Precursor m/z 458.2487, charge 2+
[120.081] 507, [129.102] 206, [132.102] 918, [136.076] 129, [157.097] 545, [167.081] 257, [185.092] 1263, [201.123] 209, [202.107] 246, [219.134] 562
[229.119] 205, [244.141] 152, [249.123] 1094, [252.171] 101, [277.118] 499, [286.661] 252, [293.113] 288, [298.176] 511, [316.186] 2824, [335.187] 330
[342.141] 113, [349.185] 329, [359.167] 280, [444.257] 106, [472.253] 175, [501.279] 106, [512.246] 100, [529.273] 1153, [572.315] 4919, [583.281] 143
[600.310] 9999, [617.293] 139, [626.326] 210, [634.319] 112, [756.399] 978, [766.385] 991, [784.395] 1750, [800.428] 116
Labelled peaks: 132.102 [y(1)], 157.097 [int PS-CO], 167.081 [int PS-H2O], 185.092 [int PS], 201.123 [y(2)-H2O], 219.134 [y(2)], 229.119 [int DL], 244.141 [b(2)], 298.176 [y(3)-H2O], 316.186 [y(3)], 342.141 [b(3)-NH3], 349.185 [b(7)^2], 359.167 [b(3)], 444.257 [a(4)], 472.253 [b(4)], 501.279 [a(5)], 512.246 [b(5)-NH3], 529.273 [b(5)], 572.315 [a(6)], 583.281 [b(6)-NH3], 600.310 [b(6)], 756.399 [a(8)], 766.385 [b(8)-H2O], 784.395 [b(8)]
Call: SRDLGAPSL (0.99)
Modifications: none
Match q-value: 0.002
Protein: Macrophage-expressed gene 1 protein (MPEG1, Q2M385)
Location: 546-554
Taxon: Homo sapiens
Precursor neutral mass: 914.483 Da
Residues the ladder does not order: S1-R2

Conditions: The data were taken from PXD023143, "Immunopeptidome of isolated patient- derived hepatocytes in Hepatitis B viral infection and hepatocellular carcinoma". The sample was obtained from Homo sapiens. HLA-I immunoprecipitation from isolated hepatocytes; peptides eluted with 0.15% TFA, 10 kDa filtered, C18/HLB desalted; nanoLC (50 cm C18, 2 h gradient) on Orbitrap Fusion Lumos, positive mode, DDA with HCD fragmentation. Sample details: extract: HLA-I bound peptides (immunoprecipitation). No protease step here; the peptides were measured undigested. Precursors were fragmented using HCD; instrument: Orbitrap Fusion Lumos.